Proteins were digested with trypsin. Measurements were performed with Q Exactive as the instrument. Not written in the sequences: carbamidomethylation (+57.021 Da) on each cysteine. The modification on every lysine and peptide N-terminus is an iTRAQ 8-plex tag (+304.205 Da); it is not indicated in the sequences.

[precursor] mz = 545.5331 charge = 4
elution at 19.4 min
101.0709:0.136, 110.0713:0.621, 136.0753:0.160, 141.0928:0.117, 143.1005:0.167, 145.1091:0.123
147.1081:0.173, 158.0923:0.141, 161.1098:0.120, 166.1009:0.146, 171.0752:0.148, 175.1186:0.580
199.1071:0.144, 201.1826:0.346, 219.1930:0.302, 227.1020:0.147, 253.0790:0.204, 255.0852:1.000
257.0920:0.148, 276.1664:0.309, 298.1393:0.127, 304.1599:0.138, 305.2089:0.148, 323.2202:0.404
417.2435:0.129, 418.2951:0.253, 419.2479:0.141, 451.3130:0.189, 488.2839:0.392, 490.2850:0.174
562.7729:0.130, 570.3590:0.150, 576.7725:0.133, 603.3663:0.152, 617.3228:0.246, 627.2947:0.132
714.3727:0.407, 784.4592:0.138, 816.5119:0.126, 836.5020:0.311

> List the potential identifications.
* TCAYTNHTVLPEALER (99%)

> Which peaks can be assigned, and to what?
110.0713 -> imm. H | 136.0753 -> imm. Y | 158.0923 -> y(1)-NH3 | 175.1186 -> y(1) | 298.1393 -> int(PEA) | 304.1599 -> y(2) | 305.2089 -> cleaved tag | 417.2435 -> y(3) | 488.2839 -> y(4) | 576.7725 -> b(7)++ | 617.3228 -> y(5) | 627.2947 -> b(8)++ | 714.3727 -> y(6)

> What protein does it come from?
Glycogen phosphorylase, muscle form (PYGM, P00489, Oryctolagus cuniculus), residues 372 to 387.

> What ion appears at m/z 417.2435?
The ion y(3) gives the peak at m/z 417.2435; it corresponds to the last 3 residues (LER), charge 1+.

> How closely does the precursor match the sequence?
Expected m/z 545.5334; deviation -0.6 ppm.

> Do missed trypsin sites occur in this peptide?
There are none.